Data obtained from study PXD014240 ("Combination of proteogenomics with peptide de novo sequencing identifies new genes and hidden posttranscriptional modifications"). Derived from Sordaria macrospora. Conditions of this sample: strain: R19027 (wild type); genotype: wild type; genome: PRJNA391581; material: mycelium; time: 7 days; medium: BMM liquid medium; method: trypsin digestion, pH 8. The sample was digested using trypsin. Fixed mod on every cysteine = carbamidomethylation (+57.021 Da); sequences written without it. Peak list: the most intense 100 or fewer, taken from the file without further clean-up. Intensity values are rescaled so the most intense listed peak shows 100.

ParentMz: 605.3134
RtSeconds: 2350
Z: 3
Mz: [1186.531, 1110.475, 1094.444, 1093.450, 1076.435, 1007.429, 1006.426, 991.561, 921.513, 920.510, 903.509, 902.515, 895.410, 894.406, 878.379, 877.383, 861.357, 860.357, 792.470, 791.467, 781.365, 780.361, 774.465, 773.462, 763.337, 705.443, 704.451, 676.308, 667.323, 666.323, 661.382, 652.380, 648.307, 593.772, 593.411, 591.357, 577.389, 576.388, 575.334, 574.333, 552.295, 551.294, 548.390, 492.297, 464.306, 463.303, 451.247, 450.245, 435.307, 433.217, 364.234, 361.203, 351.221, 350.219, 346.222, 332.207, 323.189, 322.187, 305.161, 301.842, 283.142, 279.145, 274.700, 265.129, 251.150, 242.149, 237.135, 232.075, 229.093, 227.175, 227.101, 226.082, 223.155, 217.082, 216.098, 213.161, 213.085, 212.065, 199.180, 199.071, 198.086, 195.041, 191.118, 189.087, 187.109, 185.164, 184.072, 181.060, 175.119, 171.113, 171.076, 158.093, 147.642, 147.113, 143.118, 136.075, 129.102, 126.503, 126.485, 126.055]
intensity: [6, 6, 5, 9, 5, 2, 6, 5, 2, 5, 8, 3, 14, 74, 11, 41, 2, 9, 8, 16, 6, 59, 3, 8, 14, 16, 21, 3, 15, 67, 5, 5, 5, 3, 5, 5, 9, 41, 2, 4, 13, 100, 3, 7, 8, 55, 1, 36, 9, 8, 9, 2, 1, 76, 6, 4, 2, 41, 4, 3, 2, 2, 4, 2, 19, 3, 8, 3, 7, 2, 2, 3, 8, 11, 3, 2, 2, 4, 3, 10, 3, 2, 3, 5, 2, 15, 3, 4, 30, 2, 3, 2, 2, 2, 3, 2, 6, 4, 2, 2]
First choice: LVHLLQSENNDTQFR (very high, 99%)
Calculated monoisotopic mass: 1812.9119 Da | Mass error: +3.6 ppm | Share of listed intensity explained: 86% | Cleavages seen: 13 of 14 | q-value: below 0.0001 | Protein match: Vacuolar protein sorting-associated protein 35 (SMACR_01064, A0A8S8ZM29) | Location: 584-598 | Measured neutral mass: 1812.918 Da
Annotation: 551.294: y4 | 350.219: b3 | 894.406: y7 | 666.323: y5 | 780.361: y6 | 463.303: b4 | 576.388: b5 | 877.383: y7-NH3 | 322.187: y2 | 450.245: y3 | 175.119: y1 | 704.451: b6 | 251.150: internal-HL | 791.467: b7 | 667.323: y5 13C | 185.164: a2 | 763.337: y6-NH3 | 895.410: y7 13C | 552.295: y4 13C | 878.379: y7-NH3 13C | 217.082: internal-SE | 199.071: internal-SE-H2O | 577.389: b5 13C | 1093.450: y9-NH3 | 364.234: internal-HLL | 435.307: a4 | 223.155: internal-HL-CO | 464.306: b4 13C | 903.509: b8-NH3 | 792.470: b7 13C | 237.135: internal-VH | 773.462: b7-H2O | 433.217: y3-NH3 | 229.093: internal-NN | 492.297: internal-HLLQ | 1110.475: y9 | 781.365: y6 13C | 1006.426: y8-NH3 | 920.510: b8 | 648.307: y5-H2O | 189.087: internal-SE-CO | 305.161: y2-NH3 | 332.207: b3-H2O | 548.390: a5 | 216.098: internal-QS | 902.515: b8-H2O | 774.465: b7-H2O 13C | 199.180: internal-LL-CO | 676.308: y11++ | 198.086: internal-QS-H2O | 242.149: internal-LQ | 158.093: y1-NH3 | 227.175: internal-LL | 1007.429: y8-NH3 13C | 323.189: y2 13C | 213.161: b2 | 921.513: b8 13C | 451.247: y3 13C | 351.221: b3 13C